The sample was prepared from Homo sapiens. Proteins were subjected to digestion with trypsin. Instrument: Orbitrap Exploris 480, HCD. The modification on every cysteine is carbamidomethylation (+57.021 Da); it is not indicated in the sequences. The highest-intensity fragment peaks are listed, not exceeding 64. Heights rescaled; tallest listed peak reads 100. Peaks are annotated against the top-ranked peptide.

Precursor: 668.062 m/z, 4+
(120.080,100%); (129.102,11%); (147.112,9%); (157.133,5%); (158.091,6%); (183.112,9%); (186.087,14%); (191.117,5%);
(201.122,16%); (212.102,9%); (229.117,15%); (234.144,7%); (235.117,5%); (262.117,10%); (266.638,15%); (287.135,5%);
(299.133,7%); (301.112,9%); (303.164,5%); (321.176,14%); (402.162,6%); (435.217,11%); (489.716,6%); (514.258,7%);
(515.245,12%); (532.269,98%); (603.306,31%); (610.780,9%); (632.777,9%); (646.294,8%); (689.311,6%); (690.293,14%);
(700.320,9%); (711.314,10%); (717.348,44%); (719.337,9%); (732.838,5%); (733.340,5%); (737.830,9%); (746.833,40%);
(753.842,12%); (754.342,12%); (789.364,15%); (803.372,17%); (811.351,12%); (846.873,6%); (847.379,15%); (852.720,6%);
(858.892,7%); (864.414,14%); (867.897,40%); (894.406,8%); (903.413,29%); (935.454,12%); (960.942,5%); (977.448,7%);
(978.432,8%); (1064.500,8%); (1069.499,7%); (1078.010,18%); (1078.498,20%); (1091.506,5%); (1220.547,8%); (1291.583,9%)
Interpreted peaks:
147.112	y1
234.144	y2
321.176	y3
435.217	y4
532.269	y5
266.638	y5(2+)
603.306	y6
717.348	y7
864.414	y8
935.454	y9
1064.500	y10
960.942	y17(2+)
1078.010	y19(2+)
852.720	y23(3+)
229.117	b2
515.245	b5
711.314	b12(2+)
746.833	b13(2+)
803.372	b14(2+)
867.897	b15(2+)
903.413	b16(2+)
129.102	y1-H2O
303.164	y3-H2O
514.258	y5-H2O
700.320	y7-NH3
737.830	b13-H2O(2+)
858.892	b15-H2O(2+)
894.406	b16-H2O(2+)
201.122	a2
158.091	internal-GQ-CO
186.087	internal-GQ
212.102	internal-PN
235.117	internal-PH
262.117	internal-FN
287.135	internal-GQT
299.133	internal-PNS
301.112	internal-DGQ
402.162	internal-DGQT
120.080	F immonium
Plausible peptides: {"LDGQTPHEEREEAIEAFNAPNSSK": "99%"}
Modifications: none | Formula: C112H173N33O43 | Explained intensity: 75% | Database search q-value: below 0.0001 | Organism: Homo sapiens | Observed mass: 2668.219 Da